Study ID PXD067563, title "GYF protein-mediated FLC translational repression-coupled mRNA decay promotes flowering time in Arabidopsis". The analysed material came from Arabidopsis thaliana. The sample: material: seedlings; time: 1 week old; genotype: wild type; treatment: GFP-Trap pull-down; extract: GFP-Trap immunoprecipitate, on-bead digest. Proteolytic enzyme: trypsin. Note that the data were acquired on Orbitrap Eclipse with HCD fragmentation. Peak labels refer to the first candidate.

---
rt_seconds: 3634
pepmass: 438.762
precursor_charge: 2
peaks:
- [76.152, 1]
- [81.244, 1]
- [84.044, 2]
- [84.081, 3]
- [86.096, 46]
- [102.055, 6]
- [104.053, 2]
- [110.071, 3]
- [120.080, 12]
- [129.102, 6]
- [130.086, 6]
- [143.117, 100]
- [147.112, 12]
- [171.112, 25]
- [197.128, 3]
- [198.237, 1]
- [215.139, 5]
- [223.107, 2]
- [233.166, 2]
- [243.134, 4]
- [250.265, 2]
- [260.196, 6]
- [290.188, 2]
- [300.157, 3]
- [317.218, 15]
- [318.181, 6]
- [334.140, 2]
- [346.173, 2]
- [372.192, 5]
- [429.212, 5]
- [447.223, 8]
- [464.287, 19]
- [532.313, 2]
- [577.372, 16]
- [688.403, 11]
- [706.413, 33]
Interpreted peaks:
147.112 y1+
260.196 y2+
317.218 y3+
464.287 y4+
577.372 y5+
706.413 y6+
171.112 b2+
300.157 b3+
129.102 y1-H2O+
130.086 y1-NH3+
688.403 y6-H2O+
143.117 a2+
215.139 internal LE-CO
243.134 internal LE
318.181 internal LFG
447.223 internal ELFG
84.044 imm E-H2O
84.081 imm K-NH3
86.096 imm L/I
102.055 imm E
120.080 imm F
Ranking:
1. GLELFGIK: 0.99
Modifications: none | Chemical formula: C42H69N9O11 | Calculated mass: 875.5117 Da | Explained intensity: 91% | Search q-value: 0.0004 | Observed mass: 875.509 Da | Order not fixed by the main ion series: G1-L2